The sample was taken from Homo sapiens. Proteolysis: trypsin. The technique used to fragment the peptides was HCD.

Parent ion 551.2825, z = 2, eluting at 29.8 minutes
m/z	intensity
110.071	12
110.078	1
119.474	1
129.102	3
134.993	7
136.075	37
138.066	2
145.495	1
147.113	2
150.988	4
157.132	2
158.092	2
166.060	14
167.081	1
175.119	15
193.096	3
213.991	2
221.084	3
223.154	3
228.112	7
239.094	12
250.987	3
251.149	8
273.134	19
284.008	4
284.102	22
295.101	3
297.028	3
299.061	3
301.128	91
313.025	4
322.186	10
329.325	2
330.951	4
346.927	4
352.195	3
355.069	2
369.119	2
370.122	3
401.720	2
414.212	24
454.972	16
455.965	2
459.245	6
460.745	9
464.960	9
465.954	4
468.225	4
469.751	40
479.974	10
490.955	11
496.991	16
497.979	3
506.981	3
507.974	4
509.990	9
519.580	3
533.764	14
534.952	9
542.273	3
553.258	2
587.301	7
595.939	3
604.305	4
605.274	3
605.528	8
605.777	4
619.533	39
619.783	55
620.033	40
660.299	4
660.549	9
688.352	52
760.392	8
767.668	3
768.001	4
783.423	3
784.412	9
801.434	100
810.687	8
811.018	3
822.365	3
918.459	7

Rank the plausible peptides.
YHLTQHFR
Match probability: 99%

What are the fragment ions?
801.43 [y6+], 301.13 [b2+], 688.35 [y5+], 469.75 [y7++], 136.08 [immonium Y], 414.21 [b3+], 273.13 [a2+], 175.12 [y1+], 110.07 [immonium H], 322.19 [y2+], 460.75 [y7-H2O++], 784.41 [y6-NH3+], 251.15 [HL internal], 587.30 [y4+], 459.25 [y3+], 223.15 [HL-CO internal], 783.42 [y6-H2O+], 352.20 [HLT internal], 542.27 [parent-H2O++], 158.09 [y1-NH3+]